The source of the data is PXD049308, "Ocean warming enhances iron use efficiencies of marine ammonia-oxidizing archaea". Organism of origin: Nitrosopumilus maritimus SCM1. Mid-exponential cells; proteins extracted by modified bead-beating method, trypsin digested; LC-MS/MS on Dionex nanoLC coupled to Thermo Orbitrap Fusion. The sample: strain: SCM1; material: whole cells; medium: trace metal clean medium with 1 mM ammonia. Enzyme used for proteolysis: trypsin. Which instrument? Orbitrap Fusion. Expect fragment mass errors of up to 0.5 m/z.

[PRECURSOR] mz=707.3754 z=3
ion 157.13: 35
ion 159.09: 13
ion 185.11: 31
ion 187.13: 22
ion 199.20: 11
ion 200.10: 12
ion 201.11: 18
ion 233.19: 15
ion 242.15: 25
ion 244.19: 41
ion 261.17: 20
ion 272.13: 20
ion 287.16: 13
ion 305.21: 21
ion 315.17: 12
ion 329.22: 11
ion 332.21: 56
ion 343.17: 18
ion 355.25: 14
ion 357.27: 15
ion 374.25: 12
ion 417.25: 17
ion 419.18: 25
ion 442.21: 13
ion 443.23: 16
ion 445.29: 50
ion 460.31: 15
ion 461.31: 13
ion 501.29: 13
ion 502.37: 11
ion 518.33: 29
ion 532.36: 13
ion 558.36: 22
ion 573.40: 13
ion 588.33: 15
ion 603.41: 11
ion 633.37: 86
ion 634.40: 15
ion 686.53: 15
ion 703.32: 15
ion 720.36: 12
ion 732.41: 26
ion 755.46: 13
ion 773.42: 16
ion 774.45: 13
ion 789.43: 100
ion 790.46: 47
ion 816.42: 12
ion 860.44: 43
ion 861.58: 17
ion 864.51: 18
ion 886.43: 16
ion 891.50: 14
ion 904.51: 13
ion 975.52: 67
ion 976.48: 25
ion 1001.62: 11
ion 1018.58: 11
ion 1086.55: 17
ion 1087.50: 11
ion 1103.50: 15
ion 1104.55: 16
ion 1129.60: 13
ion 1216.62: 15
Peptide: AIFLIQSMLQDAGVDVNTGK
Assignment confidence: 0.99
Molecular formula: C93H154N24O30S
Protein match: DNA helicase (Nmar_0242, A9A310)
Species: Nitrosopumilus maritimus
Precursor neutral mass: 2119.104 Da
Fragment annotation: 157.13 = a2, 185.11 = b2, 187.13 = y2-NH3, 287.16 = y3-H2O, 305.21 = y3, 332.21 = b3, 419.18 = y4, 445.29 = b4, 501.29 = y5-NH3, 518.33 = y5, 558.36 = b5, 573.40 = b10^2, 633.37 = y6, 634.40 = y6 isotope, 686.53 = b6, 732.41 = y7, 755.46 = b7-H2O, 789.43 = y8, 790.46 = y8 isotope, 860.44 = y9, 861.58 = y9 isotope, 904.51 = b8, 975.52 = y10, 976.48 = y10 isotope, 1086.55 = y11-NH3, 1087.50 = y11-NH3 isotope, 1103.50 = y11, 1216.62 = y12